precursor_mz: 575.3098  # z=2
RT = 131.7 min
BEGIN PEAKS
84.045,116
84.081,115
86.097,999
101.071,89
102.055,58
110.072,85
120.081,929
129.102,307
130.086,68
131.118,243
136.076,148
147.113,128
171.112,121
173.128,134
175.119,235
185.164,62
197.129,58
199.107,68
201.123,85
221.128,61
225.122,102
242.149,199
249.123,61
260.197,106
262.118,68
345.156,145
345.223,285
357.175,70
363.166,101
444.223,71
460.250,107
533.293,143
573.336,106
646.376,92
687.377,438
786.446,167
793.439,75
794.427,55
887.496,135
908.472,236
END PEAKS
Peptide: LQDFLGTDLK (99%)
Modified residues: none; Elemental formula: C52H84N12O17; Share of listed intensity explained: 57%; Bond coverage: 6 of 9; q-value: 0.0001; Precursor neutral mass: 1148.605 Da
Peaks accounted for:
- immonium L/I, 86.097
- immonium F, 120.081
- y1-H2O, 129.102
- y8, 908.472
- b2, 242.149
- y5, 533.293
- y1, 147.113
- LG internal, 171.112
- immonium Q-NH3, 84.045
- immonium K-NH3, 84.081
- y2, 260.197
- b2-NH3, 225.122
- y6, 646.376
- immonium Q, 101.071
- y7, 793.439
- b3, 357.175
- y1-NH3, 130.086

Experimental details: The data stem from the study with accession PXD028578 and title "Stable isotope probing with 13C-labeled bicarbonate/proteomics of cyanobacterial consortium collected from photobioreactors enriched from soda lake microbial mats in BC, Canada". Stable isotope probing with 13C-bicarbonate combined with metaproteomics was used to follow carbon transfer from the cyanobacterium Candidatus Phormidium alkaliphilum to heterotrophic members of an alkaliphilic soda-lake consortium. Cultures from a stirred photobioreactor received 2% 13C bicarbonate under a 16:8 h light:dark cycle. Samples were taken initially and at the end of each day and night over two days. Sample conditions: organism: cyanobacterial consortium (Candidatus Phormidium alkaliphilum with heterotrophic bacteria); material: cell pellet; treatment: 13C-bicarbonate (2% 13C); setting: stirred photobioreactor, 16:8 h light:dark. Cleavage enzyme: trypsin. Fragmentation was carried out by HCD, with Q Exactive as the instrument.